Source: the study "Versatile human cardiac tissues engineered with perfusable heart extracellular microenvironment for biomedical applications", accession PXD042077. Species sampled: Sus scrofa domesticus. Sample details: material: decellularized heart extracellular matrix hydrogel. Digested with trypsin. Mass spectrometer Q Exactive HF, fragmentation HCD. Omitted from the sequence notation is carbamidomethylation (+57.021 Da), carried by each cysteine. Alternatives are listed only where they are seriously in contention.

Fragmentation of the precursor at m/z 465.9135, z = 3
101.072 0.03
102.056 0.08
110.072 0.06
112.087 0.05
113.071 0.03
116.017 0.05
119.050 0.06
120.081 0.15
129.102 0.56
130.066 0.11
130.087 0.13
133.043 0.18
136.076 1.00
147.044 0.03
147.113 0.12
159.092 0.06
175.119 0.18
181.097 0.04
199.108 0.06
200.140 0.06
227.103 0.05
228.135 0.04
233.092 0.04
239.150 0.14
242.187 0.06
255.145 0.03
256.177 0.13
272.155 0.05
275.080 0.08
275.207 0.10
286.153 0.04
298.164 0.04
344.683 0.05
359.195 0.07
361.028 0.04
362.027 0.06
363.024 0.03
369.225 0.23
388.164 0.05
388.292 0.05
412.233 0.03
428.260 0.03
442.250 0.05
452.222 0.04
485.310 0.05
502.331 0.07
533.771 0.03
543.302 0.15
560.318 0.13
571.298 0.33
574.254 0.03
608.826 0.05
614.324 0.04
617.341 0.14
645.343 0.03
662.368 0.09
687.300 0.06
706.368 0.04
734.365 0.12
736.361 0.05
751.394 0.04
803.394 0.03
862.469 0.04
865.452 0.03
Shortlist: {"VRWEYCNLKK": "99%"}
Modifications: only the fixed ones
Calculated monoisotopic mass: 1394.7129 Da
Error: +4.1 ppm
Backbone bonds with an ion: 8 of 9
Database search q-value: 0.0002
Neutral mass: 1394.719 Da
Peak annotations: 102.056 immonium E, 112.087 immonium R-NH3, 120.081 b2-NH3++, 129.102 y1-H2O, 130.087 y1-NH3, 133.043 immonium C(cam), 136.076 immonium Y, 147.113 y1, 159.092 immonium W, 200.140 int NL-CO, 228.135 int NL, 239.150 b2-NH3, 242.187 int LK, 256.177 b2, 275.080 int CN, 275.207 y2, 286.153 b4++, 388.164 int CNL, 388.292 y3, 442.250 b3, 485.310 y4-NH3, 502.331 y4, 543.302 a4, 571.298 b4, 645.343 y5-NH3, 662.368 y5, 706.368 a5, 734.365 b5